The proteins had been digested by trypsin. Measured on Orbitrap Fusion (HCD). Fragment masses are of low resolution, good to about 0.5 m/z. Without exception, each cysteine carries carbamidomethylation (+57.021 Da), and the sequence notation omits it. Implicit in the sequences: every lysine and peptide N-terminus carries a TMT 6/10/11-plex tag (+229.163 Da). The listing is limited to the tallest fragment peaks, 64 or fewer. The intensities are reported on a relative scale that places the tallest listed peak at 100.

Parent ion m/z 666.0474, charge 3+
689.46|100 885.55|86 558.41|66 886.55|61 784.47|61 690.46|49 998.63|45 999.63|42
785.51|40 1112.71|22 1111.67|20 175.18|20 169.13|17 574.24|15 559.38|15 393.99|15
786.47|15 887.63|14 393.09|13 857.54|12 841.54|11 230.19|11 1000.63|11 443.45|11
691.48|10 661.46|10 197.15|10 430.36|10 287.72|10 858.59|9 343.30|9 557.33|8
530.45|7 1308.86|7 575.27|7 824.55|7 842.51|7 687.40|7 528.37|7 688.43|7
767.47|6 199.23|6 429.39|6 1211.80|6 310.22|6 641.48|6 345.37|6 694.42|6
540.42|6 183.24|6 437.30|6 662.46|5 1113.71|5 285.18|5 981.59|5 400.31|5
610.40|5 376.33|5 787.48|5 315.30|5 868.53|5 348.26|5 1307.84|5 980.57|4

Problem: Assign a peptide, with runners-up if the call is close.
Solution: ISQMPVILTPLHFDR [0.99]

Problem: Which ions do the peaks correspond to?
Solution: 175.18: y1, 287.72: y4++, 315.30: a1, 343.30: b1, 393.09: y6++, 393.99: b5++, 430.36: b2, 437.30: y3, 443.45: y7++, 530.45: a3, 540.42: b3-H2O, 557.33: y4-NH3, 558.41: b3, 559.38: b3 iso1, 574.24: y4, 575.27: y4 iso1, 661.46: a4, 687.40: y5, 689.46: b4, 690.46: b4 iso1, 767.47: y6-NH3, 784.47: y6, 785.51: y6 iso1, 857.54: a6, 885.55: y7 or b6, 998.63: y8 or b7, 1111.67: y9 or b8, 1307.84: y11

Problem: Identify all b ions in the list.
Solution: b1, b2, b3, b4 and b5.

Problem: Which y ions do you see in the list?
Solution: y1, y3, y4, y5, y6, y7 and y11.